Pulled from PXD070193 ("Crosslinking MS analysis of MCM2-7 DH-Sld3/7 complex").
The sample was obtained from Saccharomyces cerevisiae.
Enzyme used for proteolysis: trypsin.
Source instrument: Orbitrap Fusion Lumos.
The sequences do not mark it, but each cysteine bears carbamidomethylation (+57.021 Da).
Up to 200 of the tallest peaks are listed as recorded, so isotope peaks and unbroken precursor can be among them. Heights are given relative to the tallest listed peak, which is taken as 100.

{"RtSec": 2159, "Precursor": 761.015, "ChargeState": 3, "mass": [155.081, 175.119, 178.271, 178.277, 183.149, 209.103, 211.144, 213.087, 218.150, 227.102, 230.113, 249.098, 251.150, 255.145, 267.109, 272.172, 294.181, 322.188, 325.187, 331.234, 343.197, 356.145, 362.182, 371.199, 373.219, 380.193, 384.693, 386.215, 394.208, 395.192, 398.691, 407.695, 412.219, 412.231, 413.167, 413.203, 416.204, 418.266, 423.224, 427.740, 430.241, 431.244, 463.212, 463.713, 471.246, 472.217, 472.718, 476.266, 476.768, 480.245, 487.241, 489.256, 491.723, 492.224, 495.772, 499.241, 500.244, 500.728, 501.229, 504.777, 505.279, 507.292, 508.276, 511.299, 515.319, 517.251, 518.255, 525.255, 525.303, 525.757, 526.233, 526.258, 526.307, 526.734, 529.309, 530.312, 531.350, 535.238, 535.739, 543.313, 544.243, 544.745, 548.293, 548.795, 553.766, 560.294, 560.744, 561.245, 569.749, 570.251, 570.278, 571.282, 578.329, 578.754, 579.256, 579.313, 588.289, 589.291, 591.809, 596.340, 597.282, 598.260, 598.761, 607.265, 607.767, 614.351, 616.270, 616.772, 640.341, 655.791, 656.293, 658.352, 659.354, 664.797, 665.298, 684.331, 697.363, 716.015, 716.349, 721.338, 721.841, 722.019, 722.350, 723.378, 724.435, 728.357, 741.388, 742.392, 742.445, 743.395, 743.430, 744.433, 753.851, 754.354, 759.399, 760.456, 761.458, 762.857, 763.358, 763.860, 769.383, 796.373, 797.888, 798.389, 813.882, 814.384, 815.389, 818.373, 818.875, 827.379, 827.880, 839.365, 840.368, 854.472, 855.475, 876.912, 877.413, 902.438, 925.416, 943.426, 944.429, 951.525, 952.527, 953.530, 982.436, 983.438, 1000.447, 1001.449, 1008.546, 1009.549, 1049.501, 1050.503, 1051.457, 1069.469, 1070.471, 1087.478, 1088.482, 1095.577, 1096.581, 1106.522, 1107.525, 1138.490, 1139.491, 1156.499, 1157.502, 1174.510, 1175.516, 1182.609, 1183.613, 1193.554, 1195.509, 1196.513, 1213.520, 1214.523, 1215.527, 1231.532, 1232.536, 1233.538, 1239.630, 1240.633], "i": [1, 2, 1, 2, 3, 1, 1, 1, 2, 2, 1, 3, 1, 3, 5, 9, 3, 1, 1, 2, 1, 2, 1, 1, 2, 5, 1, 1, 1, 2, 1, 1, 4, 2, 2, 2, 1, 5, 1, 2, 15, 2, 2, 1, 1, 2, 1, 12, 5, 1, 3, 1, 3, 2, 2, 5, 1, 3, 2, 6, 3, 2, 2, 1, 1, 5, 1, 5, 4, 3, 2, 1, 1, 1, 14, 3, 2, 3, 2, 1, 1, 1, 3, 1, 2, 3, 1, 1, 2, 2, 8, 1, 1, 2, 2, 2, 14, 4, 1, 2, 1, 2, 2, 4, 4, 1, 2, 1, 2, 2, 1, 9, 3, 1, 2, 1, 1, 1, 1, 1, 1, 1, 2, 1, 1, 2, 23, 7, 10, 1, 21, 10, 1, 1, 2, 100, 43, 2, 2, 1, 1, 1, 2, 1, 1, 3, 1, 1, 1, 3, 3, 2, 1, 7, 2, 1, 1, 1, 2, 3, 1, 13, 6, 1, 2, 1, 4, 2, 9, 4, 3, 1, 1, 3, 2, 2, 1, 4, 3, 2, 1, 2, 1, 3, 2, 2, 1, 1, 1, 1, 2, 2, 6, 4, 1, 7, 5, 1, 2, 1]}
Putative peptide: EHLHAPEEGSSGPLT(ph)EVGTPR via the M+1 peak (prob. 0.99)
Cleavages seen: 18 of 20; From protein: DNA replication licensing factor MCM3 (MCM3, P24279); Position in protein: 850-870; Observed mass: 2280.023 Da (M+1 peak); Order not shown by the fragments: E1-H2, P6-E7
Matched peaks:
175.119 → y1
272.172 → y2
373.219 → y3
430.241 → y4
529.309 → y5
658.352 → y6
839.365 → y7
1049.501 → y9
525.255 → y9 2+
1106.522 → y10
553.766 → y10 2+
1193.554 → y11
597.282 → y11 2+
267.109 → b2
380.193 → b3
517.251 → b4
588.289 → b5
814.384 → b7
407.695 → b7 2+
943.426 → b8
472.217 → b8 2+
1000.447 → b9
500.728 → b9 2+
1087.478 → b10
544.243 → b10 2+
1174.510 → b11
1231.532 → b12
616.270 → b12 2+
664.797 → b13 2+
721.338 → b14 2+
255.145 → y2-NH3
412.231 → y4-H2O
511.299 → y5-H2O
640.341 → y6-H2O
741.388 → y7-H3PO4
371.199 → y7-H3PO4 2+
854.472 → y8-H3PO4
427.740 → y8-H3PO4 2+
951.525 → y9-H3PO4
476.266 → y9-H3PO4 2+
1008.546 → y10-H3PO4
504.777 → y10-H3PO4 2+
1095.577 → y11-H3PO4
548.293 → y11-H3PO4 2+
1182.609 → y12-H3PO4
591.809 → y12-H3PO4 2+
1239.630 → y13-H3PO4
797.888 → y16-H3PO4 2+
249.098 → b2-H2O
362.182 → b3-H2O
499.241 → b4-H2O
570.278 → b5-H2O
796.373 → b7-H2O
398.691 → b7-H2O 2+
925.416 → b8-H2O
463.212 → b8-H2O 2+
982.436 → b9-H2O
491.723 → b9-H2O 2+
1069.469 → b10-H2O
535.238 → b10-H2O 2+
1156.499 → b11-H2O
578.754 → b11-H2O 2+
1213.520 → b12-H2O
607.265 → b12-H2O 2+
655.791 → b13-H2O 2+
762.857 → b15-H3PO4 2+
827.379 → b16-H3PO4 2+
876.912 → b17-H3PO4 2+
489.256 → a4
560.294 → a5
155.081 → internal GP
183.149 → internal PL-CO
209.103 → internal HA
211.144 → internal PL
227.102 → internal PE
251.150 → internal HL
322.188 → internal LHA
356.145 → internal PEE
413.167 → internal PEEG
431.244 → y4 M+1
463.713 → b8-H2O 2+ M+1
472.718 → b8 2+ M+1
476.768 → y9-H3PO4 2+ M+1
492.224 → b9-H2O 2+ M+1
500.244 → b4-H2O M+1
501.229 → b9 2+ M+1
505.279 → y10-H3PO4 2+ M+1
518.255 → b4 M+1
525.757 → y9 2+ M+1
526.258 → y9 2+ M+2
530.312 → y5 M+1
535.739 → b10-H2O 2+ M+1
544.745 → b10 2+ M+1
548.795 → y11-H3PO4 2+ M+1
571.282 → b5-H2O M+1
579.256 → b11-H2O 2+ M+1
589.291 → b5 M+1
607.767 → b12-H2O 2+ M+1
616.772 → b12 2+ M+1
656.293 → b13-H2O 2+ M+1
659.354 → y6 M+1
665.298 → b13 2+ M+1
721.841 → b14 2+ M+1
742.392 → y7-H3PO4 M+1
743.395 → y7-H3PO4 M+2
763.358 → b15-H3PO4 2+ M+1
763.860 → b15-H3PO4 2+ M+2
798.389 → y16-H3PO4 2+ M+1
815.389 → b7 M+1
827.880 → b16-H3PO4 2+ M+1
840.368 → y7 M+1
855.475 → y8-H3PO4 M+1
877.413 → b17-H3PO4 2+ M+1
944.429 → b8 M+1
952.527 → y9-H3PO4 M+1
953.530 → y9-H3PO4 M+2
983.438 → b9-H2O M+1
1001.449 → b9 M+1
1009.549 → y10-H3PO4 M+1
1050.503 → y9 M+1
1070.471 → b10-H2O M+1
1088.482 → b10 M+1
1096.581 → y11-H3PO4 M+1
1107.525 → y10 M+1
1157.502 → b11-H2O M+1
1175.516 → b11 M+1
1183.613 → y12-H3PO4 M+1
1214.523 → b12-H2O M+1
1215.527 → b12-H2O M+2
1232.536 → b12 M+1
1233.538 → b12 M+2
1240.633 → y13-H3PO4 M+1